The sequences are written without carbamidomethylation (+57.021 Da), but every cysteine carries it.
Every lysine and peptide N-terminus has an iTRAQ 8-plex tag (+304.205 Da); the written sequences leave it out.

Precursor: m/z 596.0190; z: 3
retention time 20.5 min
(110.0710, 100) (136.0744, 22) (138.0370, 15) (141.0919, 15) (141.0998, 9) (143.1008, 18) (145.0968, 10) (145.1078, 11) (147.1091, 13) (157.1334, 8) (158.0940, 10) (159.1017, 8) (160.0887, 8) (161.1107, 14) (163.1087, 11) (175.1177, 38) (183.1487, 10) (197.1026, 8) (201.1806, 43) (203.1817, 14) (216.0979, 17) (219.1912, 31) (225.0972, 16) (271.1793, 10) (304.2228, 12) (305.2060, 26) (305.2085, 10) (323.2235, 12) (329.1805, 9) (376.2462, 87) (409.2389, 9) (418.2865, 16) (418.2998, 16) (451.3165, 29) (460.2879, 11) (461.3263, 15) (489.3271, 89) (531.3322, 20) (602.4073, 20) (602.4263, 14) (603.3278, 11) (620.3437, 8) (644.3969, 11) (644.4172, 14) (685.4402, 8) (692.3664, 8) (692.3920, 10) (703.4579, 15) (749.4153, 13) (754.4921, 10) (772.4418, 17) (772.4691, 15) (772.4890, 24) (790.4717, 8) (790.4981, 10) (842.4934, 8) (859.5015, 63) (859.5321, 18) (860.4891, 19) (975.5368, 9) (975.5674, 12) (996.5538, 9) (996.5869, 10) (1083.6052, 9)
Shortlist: {"ALITSHSQLATALR": "99%"}
Molecular formula: C71[13C]7H136N23[15N]O23 | Calculated mass: 1785.0415 Da | Precursor error: -3.6 ppm | Intensity explained: 50% | Cleavages seen: 11 of 13 | Observed mass: 1785.035 Da | Stretches of unproven order: T11-L13
Peaks accounted for: 110.0710 (H immonium) | 158.0940 (y1-NH3) | 175.1177 (y1) | 197.1026 (int. SH-CO) | 216.0979 (int. SQ) | 225.0972 (int. SH) | 271.1793 (y2-NH3) | 329.1805 (int. SQL) | 376.2462 (b1) | 460.2879 (y4) | 489.3271 (b2) | 531.3322 (y5) | 602.4263 (b3) | 644.4172 (y6) | 703.4579 (b4) | 772.4691 (y7) | 772.4890 (b5-H2O) | 790.4981 (b5) | 859.5015 (y8) | 996.5538 (y9) | 996.5869 (b7-H2O) | 1083.6052 (y10)

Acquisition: Organism(s): Arachis hypogaea. Sample details: run type: fraction series; material: shell; extract: high-pH reversed-phase peptide fraction; itraq channels: mixed treatment conditions. Peptides were produced with trypsin as the protease. Spectra were acquired on TripleTOF 5600.